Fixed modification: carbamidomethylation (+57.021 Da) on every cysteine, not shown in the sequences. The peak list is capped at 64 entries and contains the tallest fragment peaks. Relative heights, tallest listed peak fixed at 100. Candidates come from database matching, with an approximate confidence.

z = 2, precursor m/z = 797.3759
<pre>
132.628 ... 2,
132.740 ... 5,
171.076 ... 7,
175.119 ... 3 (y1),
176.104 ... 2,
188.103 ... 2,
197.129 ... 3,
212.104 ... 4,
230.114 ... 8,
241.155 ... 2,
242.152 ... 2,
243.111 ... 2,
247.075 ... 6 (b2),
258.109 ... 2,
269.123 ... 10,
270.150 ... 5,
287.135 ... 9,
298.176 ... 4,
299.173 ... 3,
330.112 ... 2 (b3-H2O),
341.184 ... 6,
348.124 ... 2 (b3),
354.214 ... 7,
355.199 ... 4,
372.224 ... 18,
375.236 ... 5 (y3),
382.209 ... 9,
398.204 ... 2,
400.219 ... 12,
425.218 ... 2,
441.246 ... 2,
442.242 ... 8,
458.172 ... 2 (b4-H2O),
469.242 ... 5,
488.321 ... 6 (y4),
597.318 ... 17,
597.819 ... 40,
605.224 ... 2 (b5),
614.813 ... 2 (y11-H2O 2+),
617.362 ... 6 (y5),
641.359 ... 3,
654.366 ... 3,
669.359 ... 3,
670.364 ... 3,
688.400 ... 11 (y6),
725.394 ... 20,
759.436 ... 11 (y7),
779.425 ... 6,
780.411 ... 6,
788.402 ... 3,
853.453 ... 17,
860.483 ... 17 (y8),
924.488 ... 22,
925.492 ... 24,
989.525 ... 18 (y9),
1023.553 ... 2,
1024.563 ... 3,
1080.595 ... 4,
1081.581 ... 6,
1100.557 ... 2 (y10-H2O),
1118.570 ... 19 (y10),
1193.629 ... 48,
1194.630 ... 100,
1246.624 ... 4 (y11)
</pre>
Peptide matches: {"MDTQEETAAELSLR": "firm, 99%"}
Modifications: none | Calculated mass: 1592.7352 Da | Precursor mass error: +1.3 ppm | Bonds covered: 11 of 13 | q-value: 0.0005 | Precursor neutral mass: 1592.737 Da | Stretches of unproven order: M1-D2, S12-L13

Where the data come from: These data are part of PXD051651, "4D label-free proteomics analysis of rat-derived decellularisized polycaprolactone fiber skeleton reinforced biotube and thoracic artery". Origin (species): Rattus norvegicus. Sample details: material: decellularized polycaprolactone fiber reinforced biotube. Digested with trypsin. Mass spectrometer: Orbitrap Fusion. Fragmentation method: HCD.